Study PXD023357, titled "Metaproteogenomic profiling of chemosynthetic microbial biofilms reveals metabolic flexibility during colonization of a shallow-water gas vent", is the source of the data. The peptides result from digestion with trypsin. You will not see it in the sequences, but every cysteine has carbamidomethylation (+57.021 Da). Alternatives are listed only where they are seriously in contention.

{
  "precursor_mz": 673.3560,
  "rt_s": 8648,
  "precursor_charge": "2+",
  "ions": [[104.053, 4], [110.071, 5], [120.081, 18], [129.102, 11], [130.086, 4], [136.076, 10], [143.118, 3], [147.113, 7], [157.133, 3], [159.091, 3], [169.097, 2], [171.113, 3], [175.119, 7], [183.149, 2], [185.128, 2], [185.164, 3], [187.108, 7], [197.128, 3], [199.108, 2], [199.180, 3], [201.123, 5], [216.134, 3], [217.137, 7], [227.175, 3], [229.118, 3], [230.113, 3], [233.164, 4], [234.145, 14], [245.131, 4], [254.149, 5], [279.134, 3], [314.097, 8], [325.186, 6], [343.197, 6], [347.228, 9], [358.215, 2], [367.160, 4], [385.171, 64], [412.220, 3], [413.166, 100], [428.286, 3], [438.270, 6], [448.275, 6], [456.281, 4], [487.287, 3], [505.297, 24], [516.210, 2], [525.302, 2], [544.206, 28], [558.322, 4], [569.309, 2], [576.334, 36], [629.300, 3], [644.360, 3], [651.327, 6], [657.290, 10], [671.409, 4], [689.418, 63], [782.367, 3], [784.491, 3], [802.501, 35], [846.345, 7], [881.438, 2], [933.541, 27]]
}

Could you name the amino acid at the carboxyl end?
Lysine, written K.

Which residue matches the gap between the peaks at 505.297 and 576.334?
Difference 71.037, in line with alanine (A) (residue mass 71.037).

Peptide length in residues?
Its length is 13 residues.

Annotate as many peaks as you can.
- 104.05: imm. M
- 129.10: y1-18
- 130.09: y1-17
- 147.11: y1
- 157.13: int(LA-28)
- 185.13: int(LA)
- 199.18: int(IL-28)
- 201.12: int(LS)
- 216.13: y2-18
- 217.14: int(MI-28)
- 227.18: int(IL)
- 230.11: int(AGT)
- 234.15: y2
- 245.13: int(MI)
- 314.10: b3
- 343.20: int(LAGT)
- 347.23: y3
- 358.22: int(MIL)
- 385.17: a4
- 413.17: b4
- 448.28: y4
- 487.29: y5-18
- 505.30: y5
- 516.21: a5
- 544.21: b5
- 558.32: y6-18
- 576.33: y6
- 629.30: a6
- 657.29: b6
- 671.41: y7-18
- 689.42: y7
- 784.49: y8-18
- 802.50: y8
- 933.54: y9

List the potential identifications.
(-17.03)-QSDVMILAGTLSK
Posterior probability: 99%
Alternatives: none close

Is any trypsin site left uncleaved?
No, none.

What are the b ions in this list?
b3, b4, b5 and b6.

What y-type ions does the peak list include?
y1, y2, y3, y4, y5, y6, y7, y8 and y9.